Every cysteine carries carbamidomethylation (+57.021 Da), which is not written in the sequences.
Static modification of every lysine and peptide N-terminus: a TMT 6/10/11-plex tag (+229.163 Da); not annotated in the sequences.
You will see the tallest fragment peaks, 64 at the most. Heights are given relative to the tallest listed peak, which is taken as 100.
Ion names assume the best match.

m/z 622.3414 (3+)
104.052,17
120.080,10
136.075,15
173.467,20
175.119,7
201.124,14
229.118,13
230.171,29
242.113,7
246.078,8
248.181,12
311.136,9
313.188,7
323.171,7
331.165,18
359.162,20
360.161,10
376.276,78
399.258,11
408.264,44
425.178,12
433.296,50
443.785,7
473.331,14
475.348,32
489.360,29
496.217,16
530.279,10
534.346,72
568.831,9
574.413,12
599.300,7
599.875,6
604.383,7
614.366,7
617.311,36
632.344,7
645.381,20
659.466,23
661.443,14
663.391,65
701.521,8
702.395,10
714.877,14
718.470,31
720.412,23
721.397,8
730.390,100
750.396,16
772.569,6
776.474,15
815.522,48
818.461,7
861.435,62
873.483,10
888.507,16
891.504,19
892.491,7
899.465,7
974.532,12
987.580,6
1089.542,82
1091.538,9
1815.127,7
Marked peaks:
376.276 → y1
433.296 → y2
534.346 → y3
663.391 → y4
776.474 → y5
891.504 → y6
530.279 → b3
617.311 → b4
730.390 → b5
861.435 → b6
974.532 → b7
1089.542 → b8
645.381 → y4-18
873.483 → y6-18
599.300 → b4-18
201.124 → internal-SI
229.118 → internal-LD
360.161 → internal-MLD
104.052 → Imm-M
230.171 → whole tag
Leading candidate: ANDSIMLDIETGK - secure, 99%
Monoisotopic mass: 1864.0018 Da
Matched intensity: 54%
Cleavages seen: 10 of 12
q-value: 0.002
Source protein: 40S ribosomal protein S4 (CHLRE_06g308250v5, A8IMP6)
Taxon: Chlamydomonas reinhardtii
Precursor neutral mass: 1864.002 Da
Order taken from the database: A1-D3

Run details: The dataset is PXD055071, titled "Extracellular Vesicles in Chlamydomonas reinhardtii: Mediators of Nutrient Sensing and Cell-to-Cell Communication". organism=Chlamydomonas reinhardtii. The study examines extracellular vesicles released by the green microalga Chlamydomonas reinhardtii at different growth stages and under nitrogen depletion. EV proteomes were compared across logarithmic growth, nitrogen depletion and plateau (stationary) stage cultures, each in triplicate. Sample details: material: extracellular vesicles from culture medium. Digestion of the proteins employed trypsin. Fragmentation was carried out by HCD, with Orbitrap Fusion as the instrument.